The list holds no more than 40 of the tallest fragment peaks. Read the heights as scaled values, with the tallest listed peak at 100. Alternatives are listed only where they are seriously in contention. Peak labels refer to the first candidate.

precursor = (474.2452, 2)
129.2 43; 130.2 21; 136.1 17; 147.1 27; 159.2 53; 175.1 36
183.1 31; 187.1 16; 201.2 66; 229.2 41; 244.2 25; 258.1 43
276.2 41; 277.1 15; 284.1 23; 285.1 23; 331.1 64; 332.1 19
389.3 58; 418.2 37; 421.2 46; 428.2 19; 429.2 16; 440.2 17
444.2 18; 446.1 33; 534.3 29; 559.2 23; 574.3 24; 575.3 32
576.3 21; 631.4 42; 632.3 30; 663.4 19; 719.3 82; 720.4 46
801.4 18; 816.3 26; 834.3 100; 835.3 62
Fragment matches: y(1) 147.1 | y(2) 276.2 | y(3) 389.3 | y(4) 575.3 | y(5) 632.3 | y(6) 719.3 | y(7) 834.3 | y(7)²⁺ 418.2 | b(2) 229.2 | b(5) 559.2 | b(7) 801.4 | y(7)-H2O 816.3 | a(2) 201.2 | Imm-W 159.2 | y(6)+i 720.4 | y(7)+i 835.3
Ranking:
- IDSGWLEK, confident, 99%
Modified residues: none
Molecular formula: C43H66N10O14
Calculated mass: 946.4760 Da
Matched intensity: 53%
Bond coverage: 7 of 7
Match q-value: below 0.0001
Taxon: Trichodesmium erythraeum
Precursor neutral mass: 946.476 Da
Order not shown by the fragments: none

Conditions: The sample is from Trichodesmium erythraeum IMS101. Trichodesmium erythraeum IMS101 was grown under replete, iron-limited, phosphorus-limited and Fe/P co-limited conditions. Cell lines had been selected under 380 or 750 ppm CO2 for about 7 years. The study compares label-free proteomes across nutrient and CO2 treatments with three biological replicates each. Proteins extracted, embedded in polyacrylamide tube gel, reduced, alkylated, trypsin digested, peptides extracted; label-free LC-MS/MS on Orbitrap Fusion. Recorded for this sample: strain: IMS101. Proteolysis was carried out with trypsin. MS instrument: Orbitrap Fusion. Fragment tolerance: 0.5 m/z.